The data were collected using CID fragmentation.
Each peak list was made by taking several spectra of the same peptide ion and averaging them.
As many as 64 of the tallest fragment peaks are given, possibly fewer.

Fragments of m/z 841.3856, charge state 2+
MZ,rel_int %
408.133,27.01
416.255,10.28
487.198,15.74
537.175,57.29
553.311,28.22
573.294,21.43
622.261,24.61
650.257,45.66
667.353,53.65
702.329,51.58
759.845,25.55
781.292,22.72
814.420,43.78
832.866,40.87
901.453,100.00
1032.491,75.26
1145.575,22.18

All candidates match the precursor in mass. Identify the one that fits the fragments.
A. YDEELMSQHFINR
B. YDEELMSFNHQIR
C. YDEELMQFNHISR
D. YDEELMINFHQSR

Selected: B, YDEELMSFNHQIR.

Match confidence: very strong
Annotated peaks:
ion	m/z
y7	901.453
y8	1032.491
b4	537.175
y5	667.353
y11++	702.329
b5	650.257
y6	814.420
prec-NH3++	832.866
y4	553.311
b3	408.133
y12++	759.845
a5	622.261
b6	781.292
y9	1145.575
y9++	573.294
int(DEEL)	487.198
y3	416.255